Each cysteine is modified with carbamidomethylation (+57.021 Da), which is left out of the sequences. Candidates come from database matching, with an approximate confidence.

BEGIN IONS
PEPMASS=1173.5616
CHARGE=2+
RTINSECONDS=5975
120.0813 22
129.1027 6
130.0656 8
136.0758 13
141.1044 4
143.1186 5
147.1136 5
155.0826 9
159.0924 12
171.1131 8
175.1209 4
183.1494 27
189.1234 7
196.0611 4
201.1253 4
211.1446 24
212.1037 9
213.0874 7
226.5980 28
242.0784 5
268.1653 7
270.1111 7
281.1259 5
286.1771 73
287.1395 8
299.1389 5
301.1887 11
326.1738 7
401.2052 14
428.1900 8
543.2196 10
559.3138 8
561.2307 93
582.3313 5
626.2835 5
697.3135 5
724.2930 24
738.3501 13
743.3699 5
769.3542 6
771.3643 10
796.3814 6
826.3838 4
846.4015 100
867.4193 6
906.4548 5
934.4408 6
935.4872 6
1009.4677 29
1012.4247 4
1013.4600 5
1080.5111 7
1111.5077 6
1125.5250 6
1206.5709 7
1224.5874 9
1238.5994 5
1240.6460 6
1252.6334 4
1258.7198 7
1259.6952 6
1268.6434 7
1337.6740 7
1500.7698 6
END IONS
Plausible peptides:
1. VAGDGPLGEAEDLLYPGGSFDPLG | very likely
Modified residues: none | Molecular formula: C105H156N24O37 | Calculated mass: 2345.1063 Da | Precursor mass error: +1.0 ppm | Specificity: one end was not made by the enzyme
Labelled peaks: y9 at 846.4015, int. PGGSFD at 561.2307, y3 at 286.1771, y10 at 1009.4677, imm. F at 120.0813, y4 at 401.2052, imm. Y at 136.0758, b13 at 1224.5874, int. PGG at 212.1037, b2 at 171.1131, int. DPL at 326.1738, int. DGP at 270.1111, b14 at 1337.6740, y2 at 189.1234, y3-H2O at 268.1653, b13-H2O at 1206.5709, b9 at 796.3814, b12 at 1111.5077, b10 at 867.4193, a2 at 143.1186

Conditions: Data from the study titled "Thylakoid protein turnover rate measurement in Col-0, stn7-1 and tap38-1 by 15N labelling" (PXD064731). Source species: Arabidopsis thaliana. For digestion, trypsin was used. Recorded with HCD fragmentation (instrument: Orbitrap Exploris 240).